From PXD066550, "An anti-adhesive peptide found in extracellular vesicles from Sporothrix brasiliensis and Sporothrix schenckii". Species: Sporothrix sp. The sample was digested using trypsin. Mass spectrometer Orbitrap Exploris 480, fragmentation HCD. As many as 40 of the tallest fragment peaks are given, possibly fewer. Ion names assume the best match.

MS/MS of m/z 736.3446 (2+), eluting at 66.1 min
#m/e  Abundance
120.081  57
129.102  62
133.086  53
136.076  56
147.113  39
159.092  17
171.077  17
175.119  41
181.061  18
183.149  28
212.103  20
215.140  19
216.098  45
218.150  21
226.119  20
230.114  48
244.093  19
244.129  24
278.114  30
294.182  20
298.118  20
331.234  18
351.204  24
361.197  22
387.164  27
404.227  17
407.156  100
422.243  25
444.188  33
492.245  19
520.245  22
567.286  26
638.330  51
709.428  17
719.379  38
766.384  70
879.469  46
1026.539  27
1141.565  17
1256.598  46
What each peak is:
175.119	y1
404.227	y4
567.286	y5
638.330	y6
766.384	y7
879.469	y8
1026.539	y9
1141.565	y10
1256.598	y11
216.098	b2
212.103	int(ASA-H2O)
230.114	int(ASA)
120.081	immonium F
136.076	immonium Y
Proposed peptides: {"SQDDFIQAYASAR": 0.99}
Elemental formula: C63H94N18O23 | Calculated monoisotopic mass: 1470.6739 Da | Error: +0.5 ppm | Backbone bonds with an ion: 9 of 12 | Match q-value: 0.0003 | Residues whose order the peaks leave open: S1-Q2, A10-A12